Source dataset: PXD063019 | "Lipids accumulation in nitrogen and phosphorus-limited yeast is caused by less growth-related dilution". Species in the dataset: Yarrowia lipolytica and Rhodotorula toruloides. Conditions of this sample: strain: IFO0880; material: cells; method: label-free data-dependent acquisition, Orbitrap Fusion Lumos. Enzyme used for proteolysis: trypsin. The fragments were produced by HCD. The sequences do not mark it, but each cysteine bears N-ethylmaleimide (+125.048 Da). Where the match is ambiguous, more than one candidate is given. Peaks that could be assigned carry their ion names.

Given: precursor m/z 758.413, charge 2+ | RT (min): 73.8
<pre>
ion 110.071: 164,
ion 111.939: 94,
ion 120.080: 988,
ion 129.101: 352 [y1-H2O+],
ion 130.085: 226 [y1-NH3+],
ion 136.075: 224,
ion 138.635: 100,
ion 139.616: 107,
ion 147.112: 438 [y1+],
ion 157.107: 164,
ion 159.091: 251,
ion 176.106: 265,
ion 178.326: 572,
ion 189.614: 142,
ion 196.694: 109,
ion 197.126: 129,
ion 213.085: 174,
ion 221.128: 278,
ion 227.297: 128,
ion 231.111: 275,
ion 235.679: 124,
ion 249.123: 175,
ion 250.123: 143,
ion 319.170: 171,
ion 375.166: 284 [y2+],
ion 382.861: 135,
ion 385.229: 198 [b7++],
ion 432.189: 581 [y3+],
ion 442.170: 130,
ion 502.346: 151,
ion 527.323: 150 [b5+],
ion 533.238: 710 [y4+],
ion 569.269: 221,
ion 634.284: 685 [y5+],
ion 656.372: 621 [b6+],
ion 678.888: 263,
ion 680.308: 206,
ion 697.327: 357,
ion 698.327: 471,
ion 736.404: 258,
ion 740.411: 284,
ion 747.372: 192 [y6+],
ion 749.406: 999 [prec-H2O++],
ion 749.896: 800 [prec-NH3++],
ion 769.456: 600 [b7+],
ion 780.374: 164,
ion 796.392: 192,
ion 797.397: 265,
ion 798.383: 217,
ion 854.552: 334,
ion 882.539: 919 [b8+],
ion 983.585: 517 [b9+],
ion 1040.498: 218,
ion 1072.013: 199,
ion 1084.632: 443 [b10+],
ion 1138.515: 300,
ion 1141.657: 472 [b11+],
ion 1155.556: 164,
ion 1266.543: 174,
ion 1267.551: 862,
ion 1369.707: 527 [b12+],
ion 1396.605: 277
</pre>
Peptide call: RVSIAELLTTGCK [very strong, 99%]
Formula: C65H114N18O21S
Monoisotopic mass: 1514.8127 Da
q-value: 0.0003
Residues the ladder does not order: R1-A5